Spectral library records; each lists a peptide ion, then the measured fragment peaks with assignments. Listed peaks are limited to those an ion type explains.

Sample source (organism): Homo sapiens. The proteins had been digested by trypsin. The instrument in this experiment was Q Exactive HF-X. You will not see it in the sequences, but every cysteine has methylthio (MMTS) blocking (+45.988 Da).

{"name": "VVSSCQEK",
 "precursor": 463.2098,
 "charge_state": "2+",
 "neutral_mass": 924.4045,
 "peaks": [[171.149,100,"a2"],[129.102,72,"y1-H2O"],[727.276,39,"y6"],[147.113,37,"y1"],[130.087,27,"y1-NH3"],[258.145,21,"y2-H2O"],[101.071,16,"immonium Q"],[199.144,16,"b2"],[387.188,16,"y3-NH3"],[386.203,12,"y3-H2O"],[553.211,11,"y4"],[276.155,11,"y2"],[640.240,10,"y5"],[452.124,9,"internal-SSCQ"],[102.055,9,"immonium E"],[826.349,6,"y7"],[404.217,6,"y3"],[407.106,5,"internal-CQE"]]}
Match confidence: near certain, 99%